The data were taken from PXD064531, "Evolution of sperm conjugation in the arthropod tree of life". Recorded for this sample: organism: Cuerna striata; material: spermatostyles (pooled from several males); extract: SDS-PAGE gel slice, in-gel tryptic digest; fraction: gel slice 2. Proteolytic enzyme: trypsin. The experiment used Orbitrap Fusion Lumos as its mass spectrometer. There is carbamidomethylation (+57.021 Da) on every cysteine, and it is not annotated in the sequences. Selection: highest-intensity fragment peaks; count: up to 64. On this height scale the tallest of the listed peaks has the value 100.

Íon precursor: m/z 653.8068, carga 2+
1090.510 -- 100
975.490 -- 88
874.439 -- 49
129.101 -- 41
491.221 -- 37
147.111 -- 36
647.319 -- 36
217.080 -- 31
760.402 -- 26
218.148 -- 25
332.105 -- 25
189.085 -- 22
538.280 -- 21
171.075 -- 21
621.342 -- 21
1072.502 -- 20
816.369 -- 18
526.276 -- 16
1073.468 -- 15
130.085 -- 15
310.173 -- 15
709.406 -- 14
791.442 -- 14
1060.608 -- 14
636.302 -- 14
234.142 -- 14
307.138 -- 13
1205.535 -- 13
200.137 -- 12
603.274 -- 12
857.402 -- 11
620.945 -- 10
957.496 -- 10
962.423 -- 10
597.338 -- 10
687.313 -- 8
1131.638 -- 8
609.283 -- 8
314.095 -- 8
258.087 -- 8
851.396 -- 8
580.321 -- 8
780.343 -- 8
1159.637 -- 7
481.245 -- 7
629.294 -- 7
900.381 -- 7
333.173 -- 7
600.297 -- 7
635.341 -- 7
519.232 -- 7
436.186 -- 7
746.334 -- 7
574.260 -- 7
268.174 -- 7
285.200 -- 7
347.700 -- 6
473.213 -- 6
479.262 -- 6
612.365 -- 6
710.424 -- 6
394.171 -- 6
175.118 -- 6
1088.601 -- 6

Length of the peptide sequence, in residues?
Residues: 11.

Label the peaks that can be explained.
147.111 (y1 +K), 234.142 (y2 +S), 394.171 (y3 +C), 491.221 (y4 +P), 647.319 (y5 +R), 760.402 (y6 +L), 874.439 (y7 +N), 975.490 (y8 +T), 1090.510 (y9 +D), 1205.535 (y10 +D), 603.274 (y10(2+)), 217.080 (b2 +TD), 332.105 (b3 +D), 816.369 (b7), 1073.468 (b9 +PC), 129.101 (y1-18), 130.085 (y1-17), 473.213 (y4-18), 1072.502 (y9-18), 314.095 (b3-18), 189.085 (a2), 258.087 (internal-PC)

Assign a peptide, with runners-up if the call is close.
TDDTNLRPCSK
Estimated probability: 99%
Probable second peptide in the scan: KRPSQPPPSLAK (2+, m/z 653.39): 218.148 (y2), 285.200 (b2), 597.338 (b5), 612.365 (y6), 791.442 (b7), 1088.601 (b10), 1159.637 (b11)